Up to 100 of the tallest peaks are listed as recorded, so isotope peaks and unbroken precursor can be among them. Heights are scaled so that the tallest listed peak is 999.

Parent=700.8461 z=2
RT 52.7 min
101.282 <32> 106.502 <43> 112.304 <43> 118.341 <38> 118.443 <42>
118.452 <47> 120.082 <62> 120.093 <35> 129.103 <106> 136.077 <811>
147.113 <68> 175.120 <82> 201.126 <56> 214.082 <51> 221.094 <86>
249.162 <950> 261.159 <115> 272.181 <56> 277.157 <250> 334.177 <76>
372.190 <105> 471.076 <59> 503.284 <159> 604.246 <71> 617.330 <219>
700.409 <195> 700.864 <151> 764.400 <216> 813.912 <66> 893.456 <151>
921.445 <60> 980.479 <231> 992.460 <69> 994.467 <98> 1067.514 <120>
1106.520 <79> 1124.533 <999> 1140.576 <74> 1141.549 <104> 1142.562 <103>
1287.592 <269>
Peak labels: y1 +K = 147.11, y2 +N = 261.16, y4 +LE = 503.28, y5 +N = 617.33, y6 +F = 764.40, y7 +E = 893.46, y8 +S = 980.48, y9 +S = 1067.51, y10 +G = 1124.53, y11 +Y = 1287.59, b2 +IY = 277.16, b3 +G = 334.18, y1-H2O = 129.10, y3-H2O = 372.19, y10-H2O = 1106.52, b9-NH3 = 994.47, a2 = 249.16, int(YG) = 221.09, immonium F = 120.08, immonium Y = 136.08
Peptide call: IYGSSEFNLENK
Match probability: 99%
Modifications: none; Elemental formula: C62H93N15O22; Monoisotopic mass: 1399.6620 Da; Mass error: +11.2 ppm; Explained intensity: 78%; Measured neutral mass: 1399.678 Da; Residues the ladder does not order: L9-E10

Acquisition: Digestion protease: trypsin. Setup: Orbitrap Fusion Lumos, HCD.